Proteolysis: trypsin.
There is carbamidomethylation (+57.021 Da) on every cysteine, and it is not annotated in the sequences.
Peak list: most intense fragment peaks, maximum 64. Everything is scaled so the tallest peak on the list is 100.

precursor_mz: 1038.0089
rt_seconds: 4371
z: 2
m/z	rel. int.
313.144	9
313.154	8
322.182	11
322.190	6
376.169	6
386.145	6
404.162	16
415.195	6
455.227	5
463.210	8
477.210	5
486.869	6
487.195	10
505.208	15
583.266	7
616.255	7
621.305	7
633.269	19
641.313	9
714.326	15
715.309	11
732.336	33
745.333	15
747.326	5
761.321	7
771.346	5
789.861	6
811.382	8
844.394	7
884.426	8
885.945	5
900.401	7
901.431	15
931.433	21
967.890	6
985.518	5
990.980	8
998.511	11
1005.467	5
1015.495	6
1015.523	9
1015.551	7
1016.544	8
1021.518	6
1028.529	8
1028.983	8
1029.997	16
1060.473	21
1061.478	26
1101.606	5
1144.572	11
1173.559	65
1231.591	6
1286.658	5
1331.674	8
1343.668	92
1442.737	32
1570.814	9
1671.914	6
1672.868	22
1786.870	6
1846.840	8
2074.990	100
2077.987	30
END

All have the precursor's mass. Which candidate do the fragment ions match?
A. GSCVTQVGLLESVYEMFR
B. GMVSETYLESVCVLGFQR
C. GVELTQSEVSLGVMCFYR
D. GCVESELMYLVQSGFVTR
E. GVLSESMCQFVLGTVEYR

Option A. Per candidate, the matched b and y ions number 18 for A, 0 for B, 2 for C, 0 for D and 0 for E.

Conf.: high, 99%
Fragment matches: y2 322.190; y5 745.333; y6 844.394; y7 931.433; y8 1060.473; y9 1173.559; y10 1286.658; y11 1343.668; y12 1442.737; y13 1570.814; y15^2 885.945; b4 404.162; b5 505.208; b6 633.269; b7 732.336; b10 1015.523; b11 1144.572; b12 1231.591; b4-H2O 386.145; b5-H2O 487.195; b7-H2O 714.326; b7-NH3 715.309; b8-H2O 771.346; b9-H2O 884.426; b10-NH3 998.511; a5 477.210; precursor-H2O^2 1028.983; precursor 2074.990; y8 iso1 1061.478